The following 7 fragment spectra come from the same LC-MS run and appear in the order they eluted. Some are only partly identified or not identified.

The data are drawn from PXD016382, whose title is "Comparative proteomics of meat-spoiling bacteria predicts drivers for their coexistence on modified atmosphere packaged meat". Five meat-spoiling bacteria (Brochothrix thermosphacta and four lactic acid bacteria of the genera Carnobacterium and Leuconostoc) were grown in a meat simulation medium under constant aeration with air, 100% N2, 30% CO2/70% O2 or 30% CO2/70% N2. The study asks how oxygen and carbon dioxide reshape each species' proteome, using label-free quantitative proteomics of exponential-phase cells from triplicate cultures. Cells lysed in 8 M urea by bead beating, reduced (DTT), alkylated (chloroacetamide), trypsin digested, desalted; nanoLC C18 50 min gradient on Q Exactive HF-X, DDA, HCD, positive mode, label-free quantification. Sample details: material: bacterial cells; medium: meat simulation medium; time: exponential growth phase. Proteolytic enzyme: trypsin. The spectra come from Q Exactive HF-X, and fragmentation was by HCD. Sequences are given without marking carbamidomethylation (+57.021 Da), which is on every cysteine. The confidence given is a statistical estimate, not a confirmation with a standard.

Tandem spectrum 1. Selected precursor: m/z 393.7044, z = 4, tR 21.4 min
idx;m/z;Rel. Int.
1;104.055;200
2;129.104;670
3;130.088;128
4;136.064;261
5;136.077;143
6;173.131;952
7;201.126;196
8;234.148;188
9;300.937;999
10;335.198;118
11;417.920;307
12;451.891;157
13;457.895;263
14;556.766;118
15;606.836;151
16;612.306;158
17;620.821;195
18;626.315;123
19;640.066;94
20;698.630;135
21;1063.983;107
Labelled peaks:
m/z 234.148: y2 +SK
m/z 335.198: y3 +T
m/z 626.315: y5 +YQ
m/z 556.766: y9 2+
m/z 620.821: y10 2+ +K
m/z 457.895: y11 3+ +M
m/z 201.126: b2 +TV
m/z 129.104: y1-H2O
m/z 130.088: y1-NH3
m/z 612.306: y10-NH3 2+
m/z 173.131: a2
m/z 104.055: imm M
m/z 136.077: imm Y
Call: TVMKNDKEYQTSK (very high)
Chemical formula: C66H110N18O24S | Mass error: +14.2 ppm | Bond coverage: 6 of 12 | Taxon: Carnobacterium maltaromaticum | Observed mass: 1570.788 Da | Order not shown by the fragments: T1-V2, N5-E8, Y9-Q10, S12-K13

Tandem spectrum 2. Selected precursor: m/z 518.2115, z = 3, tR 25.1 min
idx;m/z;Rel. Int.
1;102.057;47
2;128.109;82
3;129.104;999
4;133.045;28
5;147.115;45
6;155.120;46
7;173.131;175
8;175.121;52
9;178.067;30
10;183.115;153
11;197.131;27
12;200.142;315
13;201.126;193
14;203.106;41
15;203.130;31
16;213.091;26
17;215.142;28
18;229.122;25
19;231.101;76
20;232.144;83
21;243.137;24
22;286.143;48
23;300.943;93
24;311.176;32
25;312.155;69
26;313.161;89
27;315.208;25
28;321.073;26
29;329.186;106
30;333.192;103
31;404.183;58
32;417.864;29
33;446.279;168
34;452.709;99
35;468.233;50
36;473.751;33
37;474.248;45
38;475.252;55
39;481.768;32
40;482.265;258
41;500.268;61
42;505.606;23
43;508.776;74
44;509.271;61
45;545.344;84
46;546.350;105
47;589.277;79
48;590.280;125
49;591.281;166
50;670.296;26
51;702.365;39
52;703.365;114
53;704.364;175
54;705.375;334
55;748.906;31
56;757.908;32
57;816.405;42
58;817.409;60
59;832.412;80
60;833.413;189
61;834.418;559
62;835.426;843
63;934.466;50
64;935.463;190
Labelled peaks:
m/z 147.115: y1 +K
m/z 670.296: y5
m/z 404.183: y6 2+ +H
m/z 452.709: y7 2+ +P
m/z 321.073: b2 +CC
m/z 129.104: y1-H2O
m/z 201.126: y2-NH3
m/z 133.045: a1
m/z 102.057: imm E
Call: CCAAADPHECYAK (moderate)
Observed mass: 1551.613 Da
Further peaks fit a co-eluting peptide: AKECVITGR, charge 2, m/z 517.29; its peaks: y1 175.121, b2 200.142, y2 232.144, b3 329.186, y3 333.192, y4 446.279, y5 545.344

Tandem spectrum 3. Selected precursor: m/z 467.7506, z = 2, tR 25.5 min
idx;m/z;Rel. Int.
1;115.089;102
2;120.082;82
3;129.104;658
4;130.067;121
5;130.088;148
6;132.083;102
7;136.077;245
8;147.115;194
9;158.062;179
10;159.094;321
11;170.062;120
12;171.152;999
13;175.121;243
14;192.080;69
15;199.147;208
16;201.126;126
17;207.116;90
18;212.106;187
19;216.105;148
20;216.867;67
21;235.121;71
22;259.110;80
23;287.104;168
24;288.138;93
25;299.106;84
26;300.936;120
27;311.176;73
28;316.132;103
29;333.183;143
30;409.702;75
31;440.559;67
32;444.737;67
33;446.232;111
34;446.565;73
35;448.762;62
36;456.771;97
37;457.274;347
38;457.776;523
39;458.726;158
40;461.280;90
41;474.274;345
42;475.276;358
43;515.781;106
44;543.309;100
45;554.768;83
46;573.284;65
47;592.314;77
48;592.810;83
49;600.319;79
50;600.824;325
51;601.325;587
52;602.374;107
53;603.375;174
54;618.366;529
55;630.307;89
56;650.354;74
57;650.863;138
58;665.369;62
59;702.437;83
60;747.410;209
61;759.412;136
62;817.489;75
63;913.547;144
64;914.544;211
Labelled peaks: no assignments
Call: no peptide assigned
Observed mass: 933.487 Da

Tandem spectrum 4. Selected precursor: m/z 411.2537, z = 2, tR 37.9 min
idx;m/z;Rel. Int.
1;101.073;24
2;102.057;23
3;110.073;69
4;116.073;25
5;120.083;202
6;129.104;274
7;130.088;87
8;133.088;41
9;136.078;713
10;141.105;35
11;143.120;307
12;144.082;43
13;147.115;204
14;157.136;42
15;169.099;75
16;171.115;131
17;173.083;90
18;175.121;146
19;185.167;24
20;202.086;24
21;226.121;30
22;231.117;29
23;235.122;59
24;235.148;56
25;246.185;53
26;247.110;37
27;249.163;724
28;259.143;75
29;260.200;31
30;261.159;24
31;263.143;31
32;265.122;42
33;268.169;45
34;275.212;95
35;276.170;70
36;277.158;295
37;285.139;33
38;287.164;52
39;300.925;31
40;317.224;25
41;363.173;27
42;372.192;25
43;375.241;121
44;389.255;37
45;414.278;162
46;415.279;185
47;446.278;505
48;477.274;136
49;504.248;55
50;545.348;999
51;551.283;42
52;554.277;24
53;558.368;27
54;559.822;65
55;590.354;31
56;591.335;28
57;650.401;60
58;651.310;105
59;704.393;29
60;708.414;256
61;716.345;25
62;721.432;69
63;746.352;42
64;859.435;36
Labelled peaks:
m/z 175.121: y1 +R
m/z 276.170: y2 +T
m/z 375.241: y3 +V
m/z 446.278: y4 +A
m/z 545.348: y5 +V
m/z 708.414: y6 +Y
m/z 277.158: b2 +LY
m/z 249.163: a2
m/z 143.120: internal-VA-CO
m/z 171.115: internal-VA
m/z 235.148: internal-YV-CO
m/z 263.143: internal-YV
m/z 136.078: imm Y
Call: LYVAVTR (high)
Chemical formula: C38H64N10O10 | Mass error: +14.8 ppm | Bond coverage: 6 of 6 | Taxon: Carnobacterium maltaromaticum | Observed mass: 820.493 Da | Order not shown by the fragments: none

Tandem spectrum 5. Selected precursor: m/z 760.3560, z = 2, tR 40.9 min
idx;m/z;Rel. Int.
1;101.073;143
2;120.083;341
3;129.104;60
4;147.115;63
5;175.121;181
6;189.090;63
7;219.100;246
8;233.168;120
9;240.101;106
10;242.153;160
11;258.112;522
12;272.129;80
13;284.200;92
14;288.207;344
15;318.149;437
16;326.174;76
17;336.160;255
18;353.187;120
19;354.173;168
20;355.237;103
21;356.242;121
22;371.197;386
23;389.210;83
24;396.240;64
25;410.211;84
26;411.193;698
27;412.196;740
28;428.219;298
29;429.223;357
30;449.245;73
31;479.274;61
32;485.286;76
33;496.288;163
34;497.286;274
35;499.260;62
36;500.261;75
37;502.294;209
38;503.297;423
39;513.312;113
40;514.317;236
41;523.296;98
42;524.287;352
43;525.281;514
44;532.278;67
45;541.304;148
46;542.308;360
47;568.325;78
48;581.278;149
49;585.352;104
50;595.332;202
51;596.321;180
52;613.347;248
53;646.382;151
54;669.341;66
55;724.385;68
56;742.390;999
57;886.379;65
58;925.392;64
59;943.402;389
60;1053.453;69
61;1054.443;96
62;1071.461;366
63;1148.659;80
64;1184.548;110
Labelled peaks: no assignments
Call: unassigned
Observed mass: 1518.697 Da

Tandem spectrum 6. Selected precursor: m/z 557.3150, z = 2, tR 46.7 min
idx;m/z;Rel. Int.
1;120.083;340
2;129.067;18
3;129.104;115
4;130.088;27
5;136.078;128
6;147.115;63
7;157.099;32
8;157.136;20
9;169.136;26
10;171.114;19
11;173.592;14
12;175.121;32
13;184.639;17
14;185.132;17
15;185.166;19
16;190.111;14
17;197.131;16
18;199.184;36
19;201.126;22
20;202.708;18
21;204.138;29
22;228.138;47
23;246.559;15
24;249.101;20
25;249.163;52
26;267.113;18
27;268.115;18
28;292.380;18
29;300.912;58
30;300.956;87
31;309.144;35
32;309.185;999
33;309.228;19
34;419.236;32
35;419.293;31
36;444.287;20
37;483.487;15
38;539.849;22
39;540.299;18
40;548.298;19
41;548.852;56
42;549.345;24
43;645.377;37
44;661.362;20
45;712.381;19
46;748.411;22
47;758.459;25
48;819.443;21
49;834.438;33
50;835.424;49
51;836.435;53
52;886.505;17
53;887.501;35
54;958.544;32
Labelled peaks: no assignments
Call: no peptide assigned
Observed mass: 1112.615 Da

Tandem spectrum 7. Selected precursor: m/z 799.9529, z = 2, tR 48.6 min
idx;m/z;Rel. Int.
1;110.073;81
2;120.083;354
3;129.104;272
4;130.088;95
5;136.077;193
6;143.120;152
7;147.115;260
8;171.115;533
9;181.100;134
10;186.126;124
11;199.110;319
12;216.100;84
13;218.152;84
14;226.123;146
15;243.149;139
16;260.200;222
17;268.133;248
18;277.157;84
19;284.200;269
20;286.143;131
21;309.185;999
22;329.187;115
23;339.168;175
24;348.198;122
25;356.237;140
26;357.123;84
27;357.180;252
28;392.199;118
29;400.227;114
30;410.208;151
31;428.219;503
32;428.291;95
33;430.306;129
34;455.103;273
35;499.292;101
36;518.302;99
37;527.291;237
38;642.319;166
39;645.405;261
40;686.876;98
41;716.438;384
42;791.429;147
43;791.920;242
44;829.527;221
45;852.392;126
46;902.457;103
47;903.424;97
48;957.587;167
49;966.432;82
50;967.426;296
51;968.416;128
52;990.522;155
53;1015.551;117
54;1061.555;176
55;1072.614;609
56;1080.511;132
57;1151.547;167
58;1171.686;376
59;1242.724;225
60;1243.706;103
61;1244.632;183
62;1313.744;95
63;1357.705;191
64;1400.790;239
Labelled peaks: no assignments
Call: no reliable match
Observed mass: 1597.891 Da